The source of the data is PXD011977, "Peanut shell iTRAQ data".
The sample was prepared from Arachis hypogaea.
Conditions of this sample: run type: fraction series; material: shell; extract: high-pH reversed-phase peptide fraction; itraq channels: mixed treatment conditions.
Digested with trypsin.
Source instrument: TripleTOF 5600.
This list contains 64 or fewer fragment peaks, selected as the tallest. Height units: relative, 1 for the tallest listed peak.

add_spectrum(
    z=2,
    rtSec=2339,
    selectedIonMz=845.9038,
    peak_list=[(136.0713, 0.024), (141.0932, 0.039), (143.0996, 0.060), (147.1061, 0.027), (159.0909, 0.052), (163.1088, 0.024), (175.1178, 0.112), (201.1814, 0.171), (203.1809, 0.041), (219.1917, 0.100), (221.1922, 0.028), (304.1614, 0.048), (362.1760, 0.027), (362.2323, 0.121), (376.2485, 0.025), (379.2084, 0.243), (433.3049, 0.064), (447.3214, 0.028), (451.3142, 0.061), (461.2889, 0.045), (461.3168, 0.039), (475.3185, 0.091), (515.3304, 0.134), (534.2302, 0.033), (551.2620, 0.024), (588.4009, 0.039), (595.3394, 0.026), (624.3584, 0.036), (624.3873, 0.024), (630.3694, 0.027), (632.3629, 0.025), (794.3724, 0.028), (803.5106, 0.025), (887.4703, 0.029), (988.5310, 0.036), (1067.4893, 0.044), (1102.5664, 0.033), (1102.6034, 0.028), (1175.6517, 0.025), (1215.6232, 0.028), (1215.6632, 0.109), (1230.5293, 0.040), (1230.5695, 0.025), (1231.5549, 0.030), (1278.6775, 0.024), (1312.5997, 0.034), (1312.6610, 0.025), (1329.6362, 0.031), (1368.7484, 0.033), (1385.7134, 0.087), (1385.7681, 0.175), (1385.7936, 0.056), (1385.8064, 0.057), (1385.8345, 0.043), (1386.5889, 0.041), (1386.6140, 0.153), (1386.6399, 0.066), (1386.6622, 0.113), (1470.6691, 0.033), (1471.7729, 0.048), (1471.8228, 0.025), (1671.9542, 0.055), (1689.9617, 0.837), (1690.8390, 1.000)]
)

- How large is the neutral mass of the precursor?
  1689.793 Da, i.e. (m/z − 1.00728) × 2.

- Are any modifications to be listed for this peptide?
  Yes: an iTRAQ 8-plex tag on the N-terminus.

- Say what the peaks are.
  175.1178: y1 +R, 379.2084: y3 +FG, 551.2620: y5 +GD, 794.3724: y7 +GW, 1067.4893: y9 +SW, 534.2302: y9++, 1230.5293: y10 +Y, 362.2323: b1 +(itraq8)-G, 624.3584: b3 +VY, 362.1760: y3-NH3, 1312.5997: y11-NH3, 433.3049: a2, 159.0909: immonium W

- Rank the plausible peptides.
  (itraq8)-GVYSWGWGDFGR
ID confidence: 99%
Next best: none found

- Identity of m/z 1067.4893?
  Identity of m/z 1067.4893: y9 - the last 9 residues (SWGWGDFGR), charge 1+.

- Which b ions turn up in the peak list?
  b1 and b3.

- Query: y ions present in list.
  y1, y3, y5, y7, y9 and y10.

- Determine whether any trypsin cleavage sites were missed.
  There are none.